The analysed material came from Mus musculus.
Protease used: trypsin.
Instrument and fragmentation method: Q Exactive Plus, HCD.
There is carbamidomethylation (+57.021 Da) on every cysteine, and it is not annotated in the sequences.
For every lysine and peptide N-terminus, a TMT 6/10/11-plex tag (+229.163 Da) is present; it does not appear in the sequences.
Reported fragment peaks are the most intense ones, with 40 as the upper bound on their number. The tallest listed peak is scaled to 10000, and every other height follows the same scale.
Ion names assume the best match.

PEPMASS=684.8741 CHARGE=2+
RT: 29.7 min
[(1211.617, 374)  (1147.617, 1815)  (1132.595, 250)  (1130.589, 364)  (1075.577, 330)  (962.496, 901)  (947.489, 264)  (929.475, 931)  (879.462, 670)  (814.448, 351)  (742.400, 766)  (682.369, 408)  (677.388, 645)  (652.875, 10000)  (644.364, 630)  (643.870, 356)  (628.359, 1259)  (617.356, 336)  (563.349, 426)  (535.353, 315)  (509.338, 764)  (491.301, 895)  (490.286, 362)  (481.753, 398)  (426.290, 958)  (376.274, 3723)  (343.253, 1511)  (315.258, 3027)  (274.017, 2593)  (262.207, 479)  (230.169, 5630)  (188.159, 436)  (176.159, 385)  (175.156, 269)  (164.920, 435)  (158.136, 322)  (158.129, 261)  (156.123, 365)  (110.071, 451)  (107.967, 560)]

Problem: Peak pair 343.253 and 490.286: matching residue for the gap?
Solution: Gap of 147.033 observed, consistent with residue mass 147.035 for methionine (M) with oxidation.

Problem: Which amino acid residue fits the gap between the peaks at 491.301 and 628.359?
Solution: The spacing of 137.058 matches histidine (H), whose residue mass is 137.059.

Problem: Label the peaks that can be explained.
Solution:
| m/z | ion |
|---|---|
| 652.88 | parent-CH4SO^2 |
| 230.17 | cleaved tag |
| 376.27 | y1 |
| 315.26 | a1 |
| 343.25 | b1 |
| 628.36 | y3 |
| 426.29 | b2-CH4SO |
| 929.48 | b6-CH4SO |
| 962.50 | y6-CH4SO |
| 491.30 | y2 |
| 742.40 | y4 |
| 879.46 | y5 |
| 677.39 | b4-CH4SO |
| 110.07 | imm(H) |
| 563.35 | b3-CH4SO |
| 490.29 | b2 |
| 814.45 | b5-CH4SO |

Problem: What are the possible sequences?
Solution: IM[Oxidation]HNHDK (confidence 99%)

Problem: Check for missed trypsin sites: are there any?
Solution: No site was missed.

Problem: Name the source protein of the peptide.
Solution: Phosphatidylinositol 3-kinase regulatory subunit alpha (Pik3r1, P26450), residues 524 to 530.

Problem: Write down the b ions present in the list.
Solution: b1 and b2.

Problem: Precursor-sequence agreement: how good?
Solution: Theoretical m/z = 684.8766, thus error = -3.6 ppm.